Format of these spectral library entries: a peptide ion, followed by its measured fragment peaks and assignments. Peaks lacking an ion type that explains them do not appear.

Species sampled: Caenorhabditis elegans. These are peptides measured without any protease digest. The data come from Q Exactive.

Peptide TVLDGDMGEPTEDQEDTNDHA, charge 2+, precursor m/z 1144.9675
173.129 : 0.164 a2
201.124 : 0.206 b2
401.168 : 0.127 int LDGD
557.235 : 0.053 y5
601.284 : 0.070 b6
672.261 : 0.055 y6
686.268 : 0.055 y12^2+
801.307 : 0.045 y7
900.384 : 0.032 b9-H2O
918.388 : 0.031 b9
929.366 : 0.053 y8
1044.392 : 0.089 y9
1173.432 : 0.065 y10
1274.481 : 0.038 y11
1353.519 : 0.053 y12-H2O
1354.512 : 0.082 y12-NH3
1371.532 : 1.000 y12
1500.575 : 0.077 y13
1539.582 : 0.032 y14-H2O
1557.603 : 0.154 y14
1688.631 : 0.058 y15
Est. probability: 99%